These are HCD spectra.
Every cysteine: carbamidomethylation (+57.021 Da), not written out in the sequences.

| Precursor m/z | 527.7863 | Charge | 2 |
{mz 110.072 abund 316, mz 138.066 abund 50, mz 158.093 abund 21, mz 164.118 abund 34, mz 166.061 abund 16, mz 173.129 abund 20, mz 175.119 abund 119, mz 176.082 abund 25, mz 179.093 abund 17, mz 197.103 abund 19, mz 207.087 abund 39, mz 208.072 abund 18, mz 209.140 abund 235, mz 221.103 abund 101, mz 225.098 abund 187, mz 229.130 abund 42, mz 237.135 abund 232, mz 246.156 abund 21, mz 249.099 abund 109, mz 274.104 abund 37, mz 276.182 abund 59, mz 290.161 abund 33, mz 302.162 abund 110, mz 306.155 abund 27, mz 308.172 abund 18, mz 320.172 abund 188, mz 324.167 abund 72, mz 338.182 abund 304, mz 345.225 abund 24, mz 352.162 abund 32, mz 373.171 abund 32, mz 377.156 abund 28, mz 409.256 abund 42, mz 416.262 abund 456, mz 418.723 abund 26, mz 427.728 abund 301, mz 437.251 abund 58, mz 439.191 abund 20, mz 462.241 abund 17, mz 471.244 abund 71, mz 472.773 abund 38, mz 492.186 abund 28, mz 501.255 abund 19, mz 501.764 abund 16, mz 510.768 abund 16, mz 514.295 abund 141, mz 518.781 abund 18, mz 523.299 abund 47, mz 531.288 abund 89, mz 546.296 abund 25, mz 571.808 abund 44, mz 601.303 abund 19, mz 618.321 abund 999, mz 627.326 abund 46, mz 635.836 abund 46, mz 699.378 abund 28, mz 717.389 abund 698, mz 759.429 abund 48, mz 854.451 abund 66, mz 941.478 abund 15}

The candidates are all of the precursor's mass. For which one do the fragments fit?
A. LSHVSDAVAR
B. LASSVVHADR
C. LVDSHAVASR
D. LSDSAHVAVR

Option A: LSHVSDAVAR. The matched b and y ions number 13 for A, 3 for B, 3 for C and 6 for D.

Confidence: very strong
Peak annotations: 110.07 (Imm-H), 158.09 (y1-NH3+), 173.13 (a2+), 175.12 (y1+), 197.10 (int. SH-CO), 207.09 (int. SH-H2O), 209.14 (int. HV-CO), 225.10 (int. SH), 229.13 (y2-NH3+), 237.14 (int. HV), 246.16 (y2+), 274.10 (int. SDA), 306.16 (int. SHV-H2O), 320.17 (b3-H2O+), 324.17 (int. SHV), 338.18 (b3+), 345.23 (y3+), 373.17 (int. VSDA), 409.26 (a4+), 416.26 (y4+), 418.72 (y8-H2O++), 427.73 (y8++), 437.25 (b4+), 439.19 (int. HVSD), 462.24 (y9-H2O++), 471.24 (y9++), 518.78 (prec-H2O++), 531.29 (y5+), 618.32 (y6+), 699.38 (y7-H2O+), 717.39 (y7+), 854.45 (y8+), 941.48 (y9+)